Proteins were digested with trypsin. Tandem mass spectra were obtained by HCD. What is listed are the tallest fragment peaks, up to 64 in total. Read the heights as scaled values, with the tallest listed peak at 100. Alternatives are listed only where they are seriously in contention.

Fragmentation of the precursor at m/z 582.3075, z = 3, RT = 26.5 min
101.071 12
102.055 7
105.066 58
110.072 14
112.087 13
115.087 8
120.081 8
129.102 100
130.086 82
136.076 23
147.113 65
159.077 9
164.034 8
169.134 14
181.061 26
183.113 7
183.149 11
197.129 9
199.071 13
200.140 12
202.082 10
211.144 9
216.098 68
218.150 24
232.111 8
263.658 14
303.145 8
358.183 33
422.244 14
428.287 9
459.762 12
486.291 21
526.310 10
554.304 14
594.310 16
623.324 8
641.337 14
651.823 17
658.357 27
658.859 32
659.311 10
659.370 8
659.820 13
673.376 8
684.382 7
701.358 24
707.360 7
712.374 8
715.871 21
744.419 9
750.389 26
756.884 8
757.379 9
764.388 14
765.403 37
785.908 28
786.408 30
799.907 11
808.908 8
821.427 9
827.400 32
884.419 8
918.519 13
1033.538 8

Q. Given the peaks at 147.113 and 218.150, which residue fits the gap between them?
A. With a residue mass of 71.037, alanine (A) matches the gap of 71.037.

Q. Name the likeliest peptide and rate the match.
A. SNRPVSADGNYRPLAK
Conf.: 0.99

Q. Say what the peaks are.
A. 147.113 y1, 218.150 y2, 428.287 y4, 918.519 y8, 459.762 y8^2, 1033.538 y9, 202.082 b2, 358.183 b3, 554.304 b5, 641.337 b6, 712.374 b7, 827.400 b8, 884.419 b9, 764.388 b14^2, 799.907 b15^2, 129.102 y1-H2O, 130.086 y1-NH3, 200.140 y2-H2O, 623.324 b6-H2O, 526.310 a5, 684.382 a7, 112.087 Imm-R-NH3, 136.076 Imm-Y

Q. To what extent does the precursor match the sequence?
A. The error is -0.5 ppm, given a calculated m/z of 582.3078.

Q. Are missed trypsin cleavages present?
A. The peptide contains none.